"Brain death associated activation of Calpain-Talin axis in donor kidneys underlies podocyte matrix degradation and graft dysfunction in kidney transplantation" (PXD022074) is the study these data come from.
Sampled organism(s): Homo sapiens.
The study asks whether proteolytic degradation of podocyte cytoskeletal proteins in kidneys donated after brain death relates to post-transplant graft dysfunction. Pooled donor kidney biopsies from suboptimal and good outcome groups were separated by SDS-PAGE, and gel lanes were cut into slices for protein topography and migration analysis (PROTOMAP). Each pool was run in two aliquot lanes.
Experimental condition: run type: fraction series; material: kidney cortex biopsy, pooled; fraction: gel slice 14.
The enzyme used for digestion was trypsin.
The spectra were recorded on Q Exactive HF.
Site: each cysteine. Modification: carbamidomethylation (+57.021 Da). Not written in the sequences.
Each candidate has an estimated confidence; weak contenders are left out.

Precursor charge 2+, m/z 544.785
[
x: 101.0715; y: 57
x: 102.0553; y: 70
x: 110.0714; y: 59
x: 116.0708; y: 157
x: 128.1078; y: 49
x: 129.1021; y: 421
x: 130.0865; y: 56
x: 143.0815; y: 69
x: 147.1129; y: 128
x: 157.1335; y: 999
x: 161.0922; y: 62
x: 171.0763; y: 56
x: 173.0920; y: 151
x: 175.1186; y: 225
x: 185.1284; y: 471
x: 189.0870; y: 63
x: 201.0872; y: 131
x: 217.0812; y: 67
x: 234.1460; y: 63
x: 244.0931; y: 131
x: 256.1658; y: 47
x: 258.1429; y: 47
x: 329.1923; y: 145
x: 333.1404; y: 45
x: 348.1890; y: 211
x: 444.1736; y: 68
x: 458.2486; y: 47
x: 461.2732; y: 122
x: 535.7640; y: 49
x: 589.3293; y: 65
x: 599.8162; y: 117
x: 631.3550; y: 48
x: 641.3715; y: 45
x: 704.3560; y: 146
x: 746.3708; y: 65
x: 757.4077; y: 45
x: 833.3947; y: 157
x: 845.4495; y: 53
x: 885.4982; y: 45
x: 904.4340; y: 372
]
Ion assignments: 147.1129 [y1]; 234.1460 [y2]; 348.1890 [y3]; 461.2732 [y4]; 589.3293 [y5]; 704.3560 [y6]; 833.3947 [y7]; 904.4340 [y8]; 185.1284 [b2]; 256.1658 [b3]; 129.1021 [y1-18]; 130.0865 [y1-17]; 157.1335 [a2]; 173.0920 [AE-28 internal]; 201.0872 [AE internal]; 244.0931 [DQ internal]; 444.1736 [AEDQ internal]; 101.0715 [immonium Q]; 102.0553 [immonium E]
First choice: ALAEDQINSK, 0.99
Elemental formula: C45H77N13O18
Theoretical neutral mass: 1087.5510 Da
Intensity explained: 71%
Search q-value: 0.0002
Source protein: D-ribitol-5-phosphate cytidylyltransferase (CRPPA, A4D126)
Protein's organism: Homo sapiens
Neutral mass: 1087.555 Da